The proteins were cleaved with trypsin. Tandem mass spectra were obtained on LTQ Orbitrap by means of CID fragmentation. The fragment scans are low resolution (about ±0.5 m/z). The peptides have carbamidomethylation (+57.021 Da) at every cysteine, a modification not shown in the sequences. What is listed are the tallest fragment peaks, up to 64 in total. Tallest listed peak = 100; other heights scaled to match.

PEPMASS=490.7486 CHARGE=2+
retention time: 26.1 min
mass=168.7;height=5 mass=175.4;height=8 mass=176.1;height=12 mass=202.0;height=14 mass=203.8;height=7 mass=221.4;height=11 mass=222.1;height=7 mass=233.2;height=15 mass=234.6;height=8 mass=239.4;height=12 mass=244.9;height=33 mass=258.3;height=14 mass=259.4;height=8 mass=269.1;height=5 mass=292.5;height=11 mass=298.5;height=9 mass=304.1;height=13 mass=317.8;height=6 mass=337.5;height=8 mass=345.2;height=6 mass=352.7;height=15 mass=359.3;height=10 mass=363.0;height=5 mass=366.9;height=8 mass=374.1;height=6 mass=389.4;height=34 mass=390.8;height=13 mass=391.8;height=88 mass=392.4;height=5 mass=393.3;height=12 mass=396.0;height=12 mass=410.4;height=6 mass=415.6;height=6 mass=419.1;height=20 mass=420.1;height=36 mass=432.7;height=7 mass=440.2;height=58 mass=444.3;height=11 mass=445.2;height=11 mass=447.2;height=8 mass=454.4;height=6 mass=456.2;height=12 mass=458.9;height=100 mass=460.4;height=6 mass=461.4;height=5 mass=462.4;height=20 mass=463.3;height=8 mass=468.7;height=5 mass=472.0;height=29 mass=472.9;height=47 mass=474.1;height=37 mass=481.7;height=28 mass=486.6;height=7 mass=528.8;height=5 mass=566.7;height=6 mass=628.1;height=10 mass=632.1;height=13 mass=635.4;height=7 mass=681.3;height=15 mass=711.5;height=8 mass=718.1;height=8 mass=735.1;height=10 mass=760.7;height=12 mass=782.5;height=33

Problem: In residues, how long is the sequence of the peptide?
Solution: 8 amino acid residues.

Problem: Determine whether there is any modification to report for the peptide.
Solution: Yes, it bears oxidation on M3.

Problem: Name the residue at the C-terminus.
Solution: R, arginine.

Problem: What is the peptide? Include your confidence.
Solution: TPM(+15.99)LEAFR (prob. 0.95)

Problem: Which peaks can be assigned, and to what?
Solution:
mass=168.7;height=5 [unassigned] mass=175.4;height=8 [unassigned] mass=176.1;height=12 [unassigned] mass=202.0;height=14 [unassigned] mass=203.8;height=7 [unassigned] mass=221.4;height=11 [unassigned] mass=222.1;height=7 [unassigned] mass=233.2;height=15 [unassigned] mass=234.6;height=8 [unassigned] mass=239.4;height=12 [unassigned] mass=244.9;height=33 [unassigned] mass=258.3;height=14 [unassigned] mass=259.4;height=8 [unassigned] mass=269.1;height=5 [unassigned] mass=292.5;height=11 [unassigned] mass=298.5;height=9 [unassigned] mass=304.1;height=13 [y2-H2O] mass=317.8;height=6 [unassigned] mass=337.5;height=8 [unassigned] mass=345.2;height=6 [unassigned] mass=352.7;height=15 [unassigned] mass=359.3;height=10 [unassigned] mass=363.0;height=5 [unassigned] mass=366.9;height=8 [unassigned] mass=374.1;height=6 [unassigned] mass=389.4;height=34 [unassigned] mass=390.8;height=13 [unassigned] mass=391.8;height=88 [y6++] mass=392.4;height=5 [unassigned] mass=393.3;height=12 [y3] mass=396.0;height=12 [unassigned] mass=410.4;height=6 [unassigned] mass=415.6;height=6 [unassigned] mass=419.1;height=20 [unassigned] mass=420.1;height=36 [unassigned] mass=432.7;height=7 [unassigned] mass=440.2;height=58 [y7++] mass=444.3;height=11 [unassigned] mass=445.2;height=11 [unassigned] mass=447.2;height=8 [unassigned] mass=454.4;height=6 [unassigned] mass=456.2;height=12 [unassigned] mass=458.9;height=100 [unassigned] mass=460.4;height=6 [unassigned] mass=461.4;height=5 [unassigned] mass=462.4;height=20 [unassigned] mass=463.3;height=8 [unassigned] mass=468.7;height=5 [unassigned] mass=472.0;height=29 [unassigned] mass=472.9;height=47 [unassigned] mass=474.1;height=37 [unassigned] mass=481.7;height=28 [parent-H2O++] mass=486.6;height=7 [unassigned] mass=528.8;height=5 [unassigned] mass=566.7;height=6 [unassigned] mass=628.1;height=10 [unassigned] mass=632.1;height=13 [unassigned] mass=635.4;height=7 [y5] mass=681.3;height=15 [unassigned] mass=711.5;height=8 [unassigned] mass=718.1;height=8 [unassigned] mass=735.1;height=10 [unassigned] mass=760.7;height=12 [unassigned] mass=782.5;height=33 [y6]